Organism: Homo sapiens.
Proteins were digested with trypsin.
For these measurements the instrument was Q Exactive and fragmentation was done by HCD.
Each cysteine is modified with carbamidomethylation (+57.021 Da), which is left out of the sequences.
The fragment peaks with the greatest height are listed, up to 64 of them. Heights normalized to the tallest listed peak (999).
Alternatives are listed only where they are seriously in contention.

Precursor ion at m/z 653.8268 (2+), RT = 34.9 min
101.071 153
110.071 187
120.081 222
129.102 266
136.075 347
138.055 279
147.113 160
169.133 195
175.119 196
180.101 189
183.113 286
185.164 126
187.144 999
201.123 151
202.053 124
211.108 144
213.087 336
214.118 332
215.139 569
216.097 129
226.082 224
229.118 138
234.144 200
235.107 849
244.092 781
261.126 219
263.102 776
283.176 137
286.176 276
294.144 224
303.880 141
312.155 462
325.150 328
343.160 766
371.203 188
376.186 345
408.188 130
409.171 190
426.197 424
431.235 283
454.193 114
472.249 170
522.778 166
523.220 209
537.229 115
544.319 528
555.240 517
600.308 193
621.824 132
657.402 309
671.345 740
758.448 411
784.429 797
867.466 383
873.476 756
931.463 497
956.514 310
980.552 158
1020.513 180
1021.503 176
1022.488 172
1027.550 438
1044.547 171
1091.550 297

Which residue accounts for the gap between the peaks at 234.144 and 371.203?
Taking the difference yields 137.059, in agreement with histidine (H), residue mass 137.059.

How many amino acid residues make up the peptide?
The peptide has 11 residues.

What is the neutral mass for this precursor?
The m/z less the proton mass (1.00728), all multiplied by 2, is 1305.639 Da.

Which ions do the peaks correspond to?
147.113: y(1) +K | 234.144: y(2) +S | 371.203: y(3) +H | 472.249: y(4) +T | 600.308: y(5) +Q | 671.345: y(6) +A | 784.429: y(7) +L | 931.463: y(8) +M(ox) | 1044.547: y(9) +L | 522.778: y(9)^2 | 263.102: b(2) +DF | 376.186: b(3) +L | 523.220: b(4) +M(ox) | 129.102: y(1)-H2O | 867.466: y(8)-CH4SO | 980.552: y(9)-CH4SO | 235.107: a(2) | 621.824: p-CH4SO^2 | 101.071: imm(Q) | 110.071: imm(H) | 120.081: imm(F)

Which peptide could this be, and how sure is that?
DFLM(ox)LAQTHSK
Confidence: secure, 99%

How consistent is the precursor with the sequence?
The theoretical m/z is 653.8266, which gives an error of +0.2 ppm.

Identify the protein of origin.
Oxysterol-binding protein 1 (OSBP, P22059), residues 278 to 288.

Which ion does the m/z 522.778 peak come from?
m/z: 522.778 | Ion: y(9)^2 | Description: the last 9 residues (LMLAQTHSK), charge 2+